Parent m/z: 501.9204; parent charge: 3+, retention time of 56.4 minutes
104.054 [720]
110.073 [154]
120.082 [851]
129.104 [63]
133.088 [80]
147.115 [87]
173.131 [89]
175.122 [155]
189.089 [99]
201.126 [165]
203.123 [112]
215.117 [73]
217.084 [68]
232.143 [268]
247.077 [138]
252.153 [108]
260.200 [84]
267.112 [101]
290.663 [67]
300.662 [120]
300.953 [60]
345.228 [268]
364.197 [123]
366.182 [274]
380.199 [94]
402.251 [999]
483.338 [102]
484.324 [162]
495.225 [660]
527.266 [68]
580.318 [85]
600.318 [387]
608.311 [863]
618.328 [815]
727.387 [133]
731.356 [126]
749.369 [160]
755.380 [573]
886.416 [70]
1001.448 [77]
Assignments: imm M (104.054) | imm H (110.073) | imm F (120.082) | y1 (175.122) | internal DT-CO (189.089) | a2 (201.126) | y2-NH3 (215.117) | internal DT (217.084) | y2 (232.143) | internal MD (247.077) | y5++ (252.153) | internal HE (267.112) | y6-H2O++ (300.662) | y3 (345.228) | b3 (366.182) | internal IHE (380.199) | y4 (402.251) | b4 (495.225) | internal HELF (527.266) | a5 (580.318) | y6-H2O (600.318) | b5 (608.311) | y6 (618.328) | a6 (727.387) | y7-H2O (731.356) | y7 (749.369) | b6 (755.380) | b7 (886.416) | b8 (1001.448)
Best hit: DIHELFMDTGLGR
Confidence: 0.99
Elemental formula: C65H102N18O21S
Error: +13.7 ppm
Cleavages seen: 10 of 12

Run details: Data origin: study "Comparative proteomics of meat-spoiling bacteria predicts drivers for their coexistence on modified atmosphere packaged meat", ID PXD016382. Sample conditions: material: bacterial cells; medium: meat simulation medium; time: exponential growth phase. Digest: trypsin. Run on Q Exactive HF-X, fragmented with HCD.